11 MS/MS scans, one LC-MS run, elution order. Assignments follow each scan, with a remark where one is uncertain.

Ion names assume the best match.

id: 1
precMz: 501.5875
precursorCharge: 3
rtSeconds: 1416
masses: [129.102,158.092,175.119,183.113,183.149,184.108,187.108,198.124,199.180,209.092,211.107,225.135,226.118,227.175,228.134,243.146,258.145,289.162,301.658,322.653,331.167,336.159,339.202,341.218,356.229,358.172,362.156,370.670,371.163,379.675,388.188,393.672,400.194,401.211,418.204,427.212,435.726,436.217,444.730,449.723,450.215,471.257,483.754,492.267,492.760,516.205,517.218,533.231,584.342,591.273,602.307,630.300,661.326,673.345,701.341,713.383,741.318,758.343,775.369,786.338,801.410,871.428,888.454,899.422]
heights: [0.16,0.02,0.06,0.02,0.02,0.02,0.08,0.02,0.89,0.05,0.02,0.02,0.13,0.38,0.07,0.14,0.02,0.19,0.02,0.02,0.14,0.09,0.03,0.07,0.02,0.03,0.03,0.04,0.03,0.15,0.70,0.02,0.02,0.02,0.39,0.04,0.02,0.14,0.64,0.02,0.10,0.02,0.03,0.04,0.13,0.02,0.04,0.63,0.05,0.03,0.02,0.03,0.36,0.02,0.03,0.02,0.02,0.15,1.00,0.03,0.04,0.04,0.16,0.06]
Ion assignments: 129.102 (y1-H2O) | 258.145 (y3-NH3) | 401.211 (y8(2+)) | 517.218 (b4) | 591.273 (y6) | 602.307 (a5) | 630.300 (b5) | 673.345 (a6) | 701.341 (b6) | 801.410 (y8)
Putative peptide: AREC(cam)LAPLSDNGAK at M+1
Chance of being right: 40%
Runners-up: MPAKIRSDADGGER (confidence 15%); anything else (confidence 45%)
Different peptides fit this precursor.
Precursor neutral mass: 1501.741 Da (M+1 peak)

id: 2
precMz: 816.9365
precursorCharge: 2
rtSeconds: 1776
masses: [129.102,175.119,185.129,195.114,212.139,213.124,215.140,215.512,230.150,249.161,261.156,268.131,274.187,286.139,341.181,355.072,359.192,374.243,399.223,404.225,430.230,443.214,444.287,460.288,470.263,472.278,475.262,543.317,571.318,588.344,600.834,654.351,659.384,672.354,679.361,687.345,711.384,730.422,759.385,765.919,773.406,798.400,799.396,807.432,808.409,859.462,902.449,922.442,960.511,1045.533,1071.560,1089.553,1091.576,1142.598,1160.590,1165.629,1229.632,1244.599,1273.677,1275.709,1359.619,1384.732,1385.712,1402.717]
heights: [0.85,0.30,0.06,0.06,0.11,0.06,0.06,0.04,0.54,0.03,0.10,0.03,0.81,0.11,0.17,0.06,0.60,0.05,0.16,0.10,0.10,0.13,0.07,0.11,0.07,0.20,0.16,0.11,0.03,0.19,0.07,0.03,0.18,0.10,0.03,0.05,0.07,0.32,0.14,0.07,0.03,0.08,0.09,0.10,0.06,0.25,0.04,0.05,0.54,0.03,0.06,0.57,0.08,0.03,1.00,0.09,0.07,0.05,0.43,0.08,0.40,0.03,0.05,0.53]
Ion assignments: 175.119 (y1) | 185.129 (int. IA) | 212.139 (b2-H2O) | 213.124 (b2-NH3) | 230.150 (b2) | 341.181 (b3-H2O) | 359.192 (b3) | 404.225 (y3) | 443.214 (b8-NH3(2+)) | 472.278 (b4) | 475.262 (y4) | 543.317 (b5) | 571.318 (y5-NH3) | 588.344 (y5) | 654.351 (b6-H2O) | 659.384 (y6) | 672.354 (b6) | 730.422 (y7) | 773.406 (b7) | 807.432 (parent-H2O(2+)) | 859.462 (y8) | 902.449 (b8) | 960.511 (y9) | 1089.553 (y10) | 1160.590 (y11) | 1273.677 (y12) | 1402.717 (y13)
Putative peptide: TKEIAETEAALATQR at M+1
Chance of being right: 99%
Formula: C68H118N20O26 | Share of listed intensity explained: 61% | Precursor neutral mass: 1631.858 Da (M+1 peak)

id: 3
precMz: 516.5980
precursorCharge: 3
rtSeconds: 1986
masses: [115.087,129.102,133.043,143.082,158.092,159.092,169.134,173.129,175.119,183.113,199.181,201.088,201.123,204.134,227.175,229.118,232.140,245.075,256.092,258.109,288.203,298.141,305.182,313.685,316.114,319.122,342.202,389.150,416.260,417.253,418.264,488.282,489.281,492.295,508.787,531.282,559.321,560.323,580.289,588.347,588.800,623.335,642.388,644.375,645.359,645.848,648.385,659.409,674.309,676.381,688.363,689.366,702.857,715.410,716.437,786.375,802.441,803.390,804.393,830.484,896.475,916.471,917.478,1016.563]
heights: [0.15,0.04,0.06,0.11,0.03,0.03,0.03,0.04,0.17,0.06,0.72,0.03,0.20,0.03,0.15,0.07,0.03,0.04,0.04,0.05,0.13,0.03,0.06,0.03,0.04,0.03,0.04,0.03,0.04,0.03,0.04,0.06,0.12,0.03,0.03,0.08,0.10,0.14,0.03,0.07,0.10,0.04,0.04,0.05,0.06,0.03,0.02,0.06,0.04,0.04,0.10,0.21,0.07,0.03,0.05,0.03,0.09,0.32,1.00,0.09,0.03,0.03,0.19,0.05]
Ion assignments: 115.087 (a2) | 133.043 (immonium C(cam)) | 143.082 (b2) | 158.092 (y1-NH3) | 159.092 (immonium W) | 175.119 (y1) | 258.109 (b3) | 489.281 (y4) | 508.787 (y8(2+)) | 580.289 (y9-NH3(2+)) | 588.347 (y5) | 588.800 (y9(2+)) | 702.857 (y11(2+)) | 716.437 (y6) | 830.484 (y7) | 1016.563 (y8)
Putative peptide: AADLC(cam)WNKVNTVR at M+1
Chance of being right: 99%
Formula: C66H107N21O20S | Share of listed intensity explained: 20% | Precursor neutral mass: 1546.772 Da (M+1 peak)

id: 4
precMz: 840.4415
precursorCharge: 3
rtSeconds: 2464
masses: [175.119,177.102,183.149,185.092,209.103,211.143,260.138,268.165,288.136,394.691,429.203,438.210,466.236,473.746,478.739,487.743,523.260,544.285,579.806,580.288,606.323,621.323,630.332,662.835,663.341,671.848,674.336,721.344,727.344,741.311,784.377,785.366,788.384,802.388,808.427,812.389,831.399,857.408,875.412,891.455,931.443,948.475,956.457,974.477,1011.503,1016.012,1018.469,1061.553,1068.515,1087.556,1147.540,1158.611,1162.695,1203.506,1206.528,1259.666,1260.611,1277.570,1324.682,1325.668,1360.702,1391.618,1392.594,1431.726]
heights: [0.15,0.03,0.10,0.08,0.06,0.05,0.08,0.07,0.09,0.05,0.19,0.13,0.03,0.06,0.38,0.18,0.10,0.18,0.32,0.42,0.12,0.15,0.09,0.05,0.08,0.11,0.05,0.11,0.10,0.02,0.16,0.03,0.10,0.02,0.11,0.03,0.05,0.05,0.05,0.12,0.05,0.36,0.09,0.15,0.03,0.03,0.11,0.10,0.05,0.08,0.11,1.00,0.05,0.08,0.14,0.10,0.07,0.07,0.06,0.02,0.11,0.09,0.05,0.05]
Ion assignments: 175.119 (y1) | 183.149 (int. PL-CO) | 209.103 (b2) | 211.143 (int. PL) | 268.165 (int. PLG) | 394.691 (b8(2+)) | 429.203 (b9-H2O(2+)) | 438.210 (b9(2+)) | 466.236 (y10-NH3(2+)) | 478.739 (b10-H2O(2+)) | 487.743 (b10(2+)) | 544.285 (b11(2+)) | 579.806 (b12(2+)) | 606.323 (y6) | 621.323 (b13-H2O(2+)) | 630.332 (b13(2+)) | 671.848 (b14-H2O(2+)) | 721.344 (y7) | 788.384 (b8) | 857.408 (b9-H2O) | 875.412 (b9) | 891.455 (y9) | 931.443 (y10-NH3) | 948.475 (y10) | 956.457 (b10-H2O) | 974.477 (b10) | 1061.553 (y11) | 1087.556 (b11) | 1158.611 (b12) | 1259.666 (b13) | 1360.702 (b14) | 1431.726 (y15)
Putative peptide: AHGAHSQVSVLATTPLGGIDTTATGR at M+1
Chance of being right: 99%
Formula: C106H176N34O37 | Share of listed intensity explained: 66% | Precursor neutral mass: 2518.303 Da (M+1 peak)

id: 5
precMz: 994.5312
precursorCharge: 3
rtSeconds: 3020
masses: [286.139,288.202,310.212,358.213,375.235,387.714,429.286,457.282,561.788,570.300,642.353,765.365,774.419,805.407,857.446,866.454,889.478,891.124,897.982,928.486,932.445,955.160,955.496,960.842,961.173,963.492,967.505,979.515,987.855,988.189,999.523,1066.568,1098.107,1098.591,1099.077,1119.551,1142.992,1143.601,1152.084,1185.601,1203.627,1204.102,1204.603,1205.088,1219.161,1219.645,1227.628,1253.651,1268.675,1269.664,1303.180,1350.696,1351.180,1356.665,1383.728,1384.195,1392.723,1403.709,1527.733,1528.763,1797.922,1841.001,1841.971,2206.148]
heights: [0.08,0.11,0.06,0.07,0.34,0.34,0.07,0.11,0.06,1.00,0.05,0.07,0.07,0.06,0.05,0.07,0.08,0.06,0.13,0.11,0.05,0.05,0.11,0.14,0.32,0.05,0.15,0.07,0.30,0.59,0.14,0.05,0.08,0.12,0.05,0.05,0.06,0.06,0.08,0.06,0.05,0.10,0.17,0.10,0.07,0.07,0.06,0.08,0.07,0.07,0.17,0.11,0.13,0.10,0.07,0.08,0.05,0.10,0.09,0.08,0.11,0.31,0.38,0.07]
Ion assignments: 310.212 (b3) | 358.213 (int. PLF) | 375.235 (y3) | 387.714 (y6(2+)) | 429.286 (a4) | 457.282 (b4) | 561.788 (y9-NH3(2+)) | 570.300 (y9(2+)) | 774.419 (y6) | 897.982 (y15(2+)) | 928.486 (y24(3+)) | 955.496 (y16(2+)) | 960.842 (y25(3+)) | 961.173 (y25(3+) 13C) | 987.855 (parent-H2O(3+)) | 988.189 (parent-NH3(3+)) | 1204.102 (y21-NH3(2+)) | 1204.603 (y21-NH3(2+) 13C) | 1303.180 (b23(2+)) | 2206.148 (b20)
Putative peptide: VPLFVGLSEQDRLALSDHLDRQDVTR at M+2
Chance of being right: 90%
Formula: C129H211N39O42 | Share of listed intensity explained: 53% | Precursor neutral mass: 2980.572 Da (M+2 peak)

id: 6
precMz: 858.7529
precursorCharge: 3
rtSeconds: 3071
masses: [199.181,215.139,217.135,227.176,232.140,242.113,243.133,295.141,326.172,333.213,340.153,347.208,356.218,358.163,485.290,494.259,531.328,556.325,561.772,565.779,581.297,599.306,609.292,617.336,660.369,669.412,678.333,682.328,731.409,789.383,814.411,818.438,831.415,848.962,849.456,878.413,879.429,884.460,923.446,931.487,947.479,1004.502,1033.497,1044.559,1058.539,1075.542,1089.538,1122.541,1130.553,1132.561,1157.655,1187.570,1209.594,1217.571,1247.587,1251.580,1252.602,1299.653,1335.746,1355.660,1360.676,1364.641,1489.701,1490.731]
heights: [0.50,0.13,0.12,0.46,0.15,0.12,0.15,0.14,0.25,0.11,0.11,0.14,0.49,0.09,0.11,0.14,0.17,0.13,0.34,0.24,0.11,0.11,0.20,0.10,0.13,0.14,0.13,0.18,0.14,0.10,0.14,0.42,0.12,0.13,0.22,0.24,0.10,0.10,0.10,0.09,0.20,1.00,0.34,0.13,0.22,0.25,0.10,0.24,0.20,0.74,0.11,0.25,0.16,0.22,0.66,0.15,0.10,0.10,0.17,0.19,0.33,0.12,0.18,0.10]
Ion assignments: 232.140 (y2) | 561.772 (y12(2+)) | 617.336 (y7) | 682.328 (y15(2+)) | 814.411 (y10-CH4SO) | 878.413 (y10) | 884.460 (b10) | 1058.539 (y12-CH4SO) | 1122.541 (y12) | 1209.594 (b13)
Putative peptide: TGSVAVNSPAPLDPGSPFGGM(ox)GASGIGR at M+2
Chance of being right: 40%
Runners-up: anything else (confidence 60%)
Precursor neutral mass: 2573.237 Da (M+2 peak)

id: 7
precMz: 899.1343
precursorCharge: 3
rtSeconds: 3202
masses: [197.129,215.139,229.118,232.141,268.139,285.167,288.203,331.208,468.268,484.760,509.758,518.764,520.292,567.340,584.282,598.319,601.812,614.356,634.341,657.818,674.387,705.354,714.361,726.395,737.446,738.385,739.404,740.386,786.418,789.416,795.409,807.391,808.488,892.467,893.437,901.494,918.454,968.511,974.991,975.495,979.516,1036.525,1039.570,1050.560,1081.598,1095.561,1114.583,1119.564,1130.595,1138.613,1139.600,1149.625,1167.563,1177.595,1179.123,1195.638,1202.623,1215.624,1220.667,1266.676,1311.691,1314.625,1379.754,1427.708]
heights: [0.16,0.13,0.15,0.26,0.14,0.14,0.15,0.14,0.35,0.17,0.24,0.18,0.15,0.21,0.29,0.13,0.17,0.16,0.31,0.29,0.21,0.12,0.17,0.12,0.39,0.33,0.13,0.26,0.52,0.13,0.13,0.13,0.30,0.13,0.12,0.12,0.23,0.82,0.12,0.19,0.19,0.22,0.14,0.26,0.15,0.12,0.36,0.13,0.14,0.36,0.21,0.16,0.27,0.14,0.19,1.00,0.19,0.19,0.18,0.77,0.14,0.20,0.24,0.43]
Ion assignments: 232.141 (y2) | 268.139 (b2-NH3) | 285.167 (b2) | 331.208 (y3) | 468.268 (y4) | 484.760 (y9(2+)) | 509.758 (b11-H2O(2+)) | 518.764 (b11(2+)) | 567.340 (y5) | 584.282 (b12(2+)) | 598.319 (y12(2+)) | 657.818 (b13(2+)) | 705.354 (b14-H2O(2+)) | 714.361 (b14(2+)) | 737.446 (y7) | 738.385 (b7) | 795.409 (b8) | 808.488 (y8) | 892.467 (b9) | 968.511 (y9) | 1036.525 (b11) | 1081.598 (y10) | 1138.613 (y11) | 1167.563 (b12) | 1195.638 (y12) | 1266.676 (y13) | 1314.625 (b13) | 1379.754 (y14) | 1427.708 (b14)
Putative peptide: QRPALGDGPSGMFLAGGIC(cam)AGLVHVGR at M+2
Chance of being right: 99%
Formula: C116H189N37O33S2 | Share of listed intensity explained: 57% | Precursor neutral mass: 2694.381 Da (M+2 peak)

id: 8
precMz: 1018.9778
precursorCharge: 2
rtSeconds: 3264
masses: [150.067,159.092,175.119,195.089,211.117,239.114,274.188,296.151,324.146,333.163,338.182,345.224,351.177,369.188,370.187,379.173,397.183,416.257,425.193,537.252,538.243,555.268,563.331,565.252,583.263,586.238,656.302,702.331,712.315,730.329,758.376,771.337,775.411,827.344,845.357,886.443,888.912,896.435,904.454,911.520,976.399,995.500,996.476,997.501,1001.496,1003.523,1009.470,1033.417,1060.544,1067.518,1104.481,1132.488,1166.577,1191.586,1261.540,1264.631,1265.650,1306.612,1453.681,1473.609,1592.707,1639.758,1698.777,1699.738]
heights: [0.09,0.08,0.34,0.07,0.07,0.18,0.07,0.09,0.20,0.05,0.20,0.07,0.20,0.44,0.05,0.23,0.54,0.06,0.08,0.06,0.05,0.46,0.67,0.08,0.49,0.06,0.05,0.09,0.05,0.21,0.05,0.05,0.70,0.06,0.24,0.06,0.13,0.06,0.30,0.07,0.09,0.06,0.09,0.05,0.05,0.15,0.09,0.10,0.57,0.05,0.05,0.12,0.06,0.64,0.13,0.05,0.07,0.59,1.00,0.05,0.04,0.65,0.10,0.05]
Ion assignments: 159.092 (immonium W) | 175.119 (y1) | 211.117 (int. TH-CO) | 239.114 (int. TH) | 274.188 (y2) | 296.151 (int. HW-CO) | 324.146 (int. HW) | 345.224 (y3) | 369.188 (a4) | 379.173 (b4-H2O) | 397.183 (b4) | 416.257 (y4) | 425.193 (int. THW) | 555.268 (a5) | 563.331 (y5) | 565.252 (b5-H2O) | 583.263 (b5) | 586.238 (int. HWFD) | 702.331 (a6) | 712.315 (b6-H2O) | 730.329 (b6) | 758.376 (y7-NH3) | 775.411 (y7) | 827.344 (b7-H2O) | 845.357 (b7) | 886.443 (y8-H2O) | 888.912 (y15(2+)) | 904.454 (y8) | 976.399 (b8) | 1003.523 (y9) | 1009.470 (parent-H2O(2+)) | 1033.417 (b9) | 1060.544 (y10) | 1132.488 (b10) | 1191.586 (y11) | 1261.540 (b11) | 1306.612 (y12) | 1453.681 (y13) | 1473.609 (b13) | 1639.758 (y14)
Putative peptide: GTTHWFDMGVEPDFAAVR at M+1
Chance of being right: 99%
Formula: C92H130N24O27S | Share of listed intensity explained: 86% | Precursor neutral mass: 2035.941 Da (M+1 peak)

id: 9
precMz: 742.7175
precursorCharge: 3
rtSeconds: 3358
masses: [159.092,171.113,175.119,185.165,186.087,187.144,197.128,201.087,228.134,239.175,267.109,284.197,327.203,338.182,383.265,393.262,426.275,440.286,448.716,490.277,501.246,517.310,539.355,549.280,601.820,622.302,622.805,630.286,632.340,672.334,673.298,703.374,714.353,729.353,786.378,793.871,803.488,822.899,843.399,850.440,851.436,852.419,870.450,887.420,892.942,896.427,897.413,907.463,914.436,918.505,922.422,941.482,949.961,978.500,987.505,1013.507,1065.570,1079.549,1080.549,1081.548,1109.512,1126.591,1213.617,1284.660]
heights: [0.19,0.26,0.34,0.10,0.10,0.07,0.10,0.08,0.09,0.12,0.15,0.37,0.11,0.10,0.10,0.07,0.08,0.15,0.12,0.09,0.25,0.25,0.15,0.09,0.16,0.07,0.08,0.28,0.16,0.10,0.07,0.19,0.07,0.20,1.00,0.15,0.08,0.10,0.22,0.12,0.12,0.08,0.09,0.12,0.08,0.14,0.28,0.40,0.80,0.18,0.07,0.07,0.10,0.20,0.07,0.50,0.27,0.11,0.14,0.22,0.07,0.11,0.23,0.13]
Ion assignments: 171.113 (b2) | 175.119 (y1) | 186.087 (int. QG) | 228.134 (int. VQ) | 284.197 (b3) | 338.182 (y2) | 383.265 (b4) | 440.286 (b5) | 448.716 (y7-H2O(2+)) | 501.246 (y3) | 539.355 (b6) | 630.286 (y4) | 729.353 (y5) | 786.378 (y6) | 870.450 (b9) | 896.427 (y7-H2O) | 897.413 (y7-NH3) | 914.436 (y7) | 941.482 (b10) | 1013.507 (y8) | 1081.548 (b12-H2O) | 1126.591 (y9) | 1213.617 (y10) | 1284.660 (y11)
Putative peptide: VAIVGVGNC(cam)AASLVQGVEYYR at M+1
Chance of being right: 99%
Formula: C98H157N27O30S | Share of listed intensity explained: 54% | Precursor neutral mass: 2225.131 Da (M+1 peak)

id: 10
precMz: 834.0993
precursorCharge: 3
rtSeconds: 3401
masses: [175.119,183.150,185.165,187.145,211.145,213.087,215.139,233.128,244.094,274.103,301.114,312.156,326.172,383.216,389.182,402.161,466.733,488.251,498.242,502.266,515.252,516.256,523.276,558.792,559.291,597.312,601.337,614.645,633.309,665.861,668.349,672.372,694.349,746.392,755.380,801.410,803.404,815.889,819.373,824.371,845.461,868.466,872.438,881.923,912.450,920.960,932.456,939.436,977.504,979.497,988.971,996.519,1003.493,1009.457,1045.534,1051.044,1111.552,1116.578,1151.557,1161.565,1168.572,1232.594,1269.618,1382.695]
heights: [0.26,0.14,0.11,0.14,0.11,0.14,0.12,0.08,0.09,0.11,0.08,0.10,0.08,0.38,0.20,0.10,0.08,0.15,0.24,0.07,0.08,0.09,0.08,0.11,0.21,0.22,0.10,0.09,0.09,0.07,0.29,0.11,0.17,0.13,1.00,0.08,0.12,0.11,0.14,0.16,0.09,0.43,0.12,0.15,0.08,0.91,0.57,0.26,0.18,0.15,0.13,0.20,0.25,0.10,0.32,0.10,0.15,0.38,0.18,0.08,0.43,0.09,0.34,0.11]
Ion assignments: 175.119 (y1) | 183.150 (a2) | 187.145 (int. LT-CO) | 211.145 (b2) | 215.139 (int. LT) | 244.094 (int. DQ) | 274.103 (int. TGD) | 301.114 (int. GDQ) | 383.216 (y3) | 389.182 (int. PYQ) | 402.161 (int. TGDQ) | 488.251 (int. PYQV) | 498.242 (y4) | 502.266 (b4) | 559.291 (int. PYQVA) | 597.312 (y5) | 601.337 (b5) | 668.349 (y6) | 672.372 (b6) | 755.380 (y7) | 868.466 (y8) | 932.456 (b8) | 979.497 (y9-NH3) | 996.519 (y9) | 1045.534 (b9) | 1111.552 (y10) | 1116.578 (b10) | 1168.572 (y11) | 1269.618 (y12) | 1382.695 (y13)
Putative peptide: IPYQVAMELALTGDQLSAVDAHR at M+2
Chance of being right: 98%
Formula: C109H176N30O35S | Share of listed intensity explained: 60% | Precursor neutral mass: 2499.276 Da (M+2 peak)

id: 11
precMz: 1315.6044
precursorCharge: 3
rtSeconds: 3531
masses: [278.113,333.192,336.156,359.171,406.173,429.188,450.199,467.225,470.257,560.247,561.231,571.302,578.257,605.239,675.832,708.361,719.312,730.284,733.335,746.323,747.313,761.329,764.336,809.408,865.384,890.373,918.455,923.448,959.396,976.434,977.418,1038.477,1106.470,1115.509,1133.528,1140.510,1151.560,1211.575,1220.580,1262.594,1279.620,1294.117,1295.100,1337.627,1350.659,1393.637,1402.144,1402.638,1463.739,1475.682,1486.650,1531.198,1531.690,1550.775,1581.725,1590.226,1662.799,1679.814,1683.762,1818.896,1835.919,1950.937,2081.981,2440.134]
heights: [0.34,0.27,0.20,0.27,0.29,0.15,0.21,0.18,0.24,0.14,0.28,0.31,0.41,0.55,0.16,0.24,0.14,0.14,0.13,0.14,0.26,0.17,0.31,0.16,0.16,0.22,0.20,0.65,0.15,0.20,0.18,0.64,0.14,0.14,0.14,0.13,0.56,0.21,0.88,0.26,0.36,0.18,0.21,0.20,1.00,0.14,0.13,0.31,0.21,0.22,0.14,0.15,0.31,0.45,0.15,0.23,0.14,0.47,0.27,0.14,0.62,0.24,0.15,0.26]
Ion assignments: 278.113 (int. YN) | 333.192 (y2) | 336.156 (b3) | 359.171 (int. FPN) | 406.173 (int. YNQ) | 429.188 (int. NQW) | 450.199 (b4) | 470.257 (y3) | 560.247 (b5-H2O) | 561.231 (b5-NH3) | 571.302 (y4) | 578.257 (b5) | 605.239 (int. PNFMD) | 675.832 (y11(2+)) | 708.361 (y5) | 746.323 (b6-H2O) | 747.313 (b6-NH3) | 764.336 (b6) | 809.408 (y6) | 865.384 (b7) | 918.455 (y16(2+)) | 923.448 (y7) | 1038.477 (y8) | 1140.510 (b9) | 1151.560 (y9) | 1211.575 (y21-H2O(2+)) | 1220.580 (y21(2+)) | 1262.594 (y10-NH3) | 1279.620 (y10) | 1294.117 (y22(2+)) | 1337.627 (y23(2+)) | 1350.659 (y11) | 1393.637 (y24-NH3(2+)) | 1402.144 (y24(2+)) | 1402.638 (y24(2+) 13C) | 1463.739 (y12) | 1475.682 (y25(2+)) | 1531.198 (y26-NH3(2+)) | 1531.690 (y26-NH3(2+) 13C) | 1550.775 (y13) | 1581.725 (y27-NH3(2+)) | 1590.226 (y27(2+)) | 1662.799 (y14-NH3) | 1679.814 (y14) | 1818.896 (y16-NH3) | 1835.919 (y16) | 1950.937 (y17) | 2081.981 (y18) | 2440.134 (y21)
Putative peptide: TAYNQWTQFESFPNFMDGVESIAQLDNTHTHWK at M+2
Chance of being right: 99%
Formula: C178H248N46O55S | Share of listed intensity explained: 85% | Precursor neutral mass: 3943.791 Da (M+2 peak)

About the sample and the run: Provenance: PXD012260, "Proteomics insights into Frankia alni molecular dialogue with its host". The sample analysed here came from Frankia alni ACN14a. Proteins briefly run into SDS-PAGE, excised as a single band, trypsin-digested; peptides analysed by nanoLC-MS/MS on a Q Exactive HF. Sample conditions: strain: ACN14a. Enzyme used for proteolysis: trypsin.